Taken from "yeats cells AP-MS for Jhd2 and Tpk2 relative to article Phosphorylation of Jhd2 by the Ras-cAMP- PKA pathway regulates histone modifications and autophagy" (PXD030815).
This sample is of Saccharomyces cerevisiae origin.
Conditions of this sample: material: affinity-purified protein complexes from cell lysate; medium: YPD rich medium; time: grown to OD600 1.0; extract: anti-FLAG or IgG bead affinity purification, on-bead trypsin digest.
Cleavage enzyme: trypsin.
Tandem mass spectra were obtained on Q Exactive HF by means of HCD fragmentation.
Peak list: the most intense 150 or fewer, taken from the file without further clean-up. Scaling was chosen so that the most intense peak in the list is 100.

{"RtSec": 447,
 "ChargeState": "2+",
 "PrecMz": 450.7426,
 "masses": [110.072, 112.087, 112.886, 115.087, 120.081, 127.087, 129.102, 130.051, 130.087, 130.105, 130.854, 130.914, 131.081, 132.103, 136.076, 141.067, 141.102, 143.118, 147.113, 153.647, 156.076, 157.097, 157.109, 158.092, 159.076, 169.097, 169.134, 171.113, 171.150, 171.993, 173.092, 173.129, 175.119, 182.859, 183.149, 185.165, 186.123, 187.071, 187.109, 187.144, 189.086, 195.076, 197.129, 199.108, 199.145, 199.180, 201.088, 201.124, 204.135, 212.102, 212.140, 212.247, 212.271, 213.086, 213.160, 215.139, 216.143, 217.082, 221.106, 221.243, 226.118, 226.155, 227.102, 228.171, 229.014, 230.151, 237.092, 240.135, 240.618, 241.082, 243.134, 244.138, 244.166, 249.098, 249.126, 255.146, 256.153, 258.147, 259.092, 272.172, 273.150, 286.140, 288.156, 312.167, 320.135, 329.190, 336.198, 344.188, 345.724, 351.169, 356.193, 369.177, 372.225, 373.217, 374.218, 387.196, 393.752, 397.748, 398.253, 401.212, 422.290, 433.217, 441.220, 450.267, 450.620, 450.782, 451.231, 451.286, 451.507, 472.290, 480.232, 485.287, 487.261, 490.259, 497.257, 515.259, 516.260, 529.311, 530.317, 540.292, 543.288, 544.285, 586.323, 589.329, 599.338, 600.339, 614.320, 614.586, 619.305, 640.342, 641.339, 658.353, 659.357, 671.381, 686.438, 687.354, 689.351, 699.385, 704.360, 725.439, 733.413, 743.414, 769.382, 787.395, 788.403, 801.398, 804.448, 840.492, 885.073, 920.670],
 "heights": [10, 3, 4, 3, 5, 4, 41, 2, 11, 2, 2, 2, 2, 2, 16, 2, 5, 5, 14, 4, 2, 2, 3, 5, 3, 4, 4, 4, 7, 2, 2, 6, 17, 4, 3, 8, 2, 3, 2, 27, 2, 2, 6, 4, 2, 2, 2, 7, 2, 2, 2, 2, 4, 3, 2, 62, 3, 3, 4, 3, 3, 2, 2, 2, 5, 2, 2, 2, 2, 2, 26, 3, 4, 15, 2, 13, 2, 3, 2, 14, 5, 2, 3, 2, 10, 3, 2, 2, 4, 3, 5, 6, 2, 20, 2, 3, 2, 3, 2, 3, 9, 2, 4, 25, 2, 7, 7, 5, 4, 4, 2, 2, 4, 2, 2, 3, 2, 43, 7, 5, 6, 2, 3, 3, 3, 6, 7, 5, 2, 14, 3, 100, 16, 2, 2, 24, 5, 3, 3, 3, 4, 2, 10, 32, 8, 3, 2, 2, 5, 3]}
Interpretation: LEEGVTPR
Conf.: 99%
Lower-ranked matches: n/a
PTMs: none
Monoisotopic mass: 899.4712 Da
Matched intensity: 50%
Protein: Methionine--tRNA ligase, cytoplasmic (MES1, P00958)
Taxon: Saccharomyces cerevisiae
Neutral mass: 899.471 Da
Termini: one end was not made by the enzyme
Residues the ladder does not order: none
Assigned peaks:
  175.119 y1
  272.172 y2
  373.217 y3
  472.290 y4
  529.311 y5
  658.353 y6
  787.395 y7
  243.134 b2
  157.109 y1-H2O
  158.092 y1-NH3
  255.146 y2-NH3
  356.193 y3-NH3
  256.153 y5-H2O^2
  640.342 y6-H2O
  769.382 y7-H2O
  215.139 a2
  129.102 internal GV-CO
  157.097 internal GV
  159.076 internal EG-CO
  171.113 internal TP-CO
  173.129 internal VT-CO
  187.071 internal EG
  199.108 internal TP
  201.124 internal VT
  240.135 internal GVT-H2O
  241.082 internal EE-H2O
  258.147 internal GVT
  259.092 internal EE
  286.140 internal EGV
  112.087 imm(R-NH3)
  130.105 internal GV-CO M+1
  216.143 a2 M+1
  244.138 b2 M+1
  374.218 y3 M+1
  530.317 y5 M+1
  659.357 y6 M+1
  788.403 y7 M+1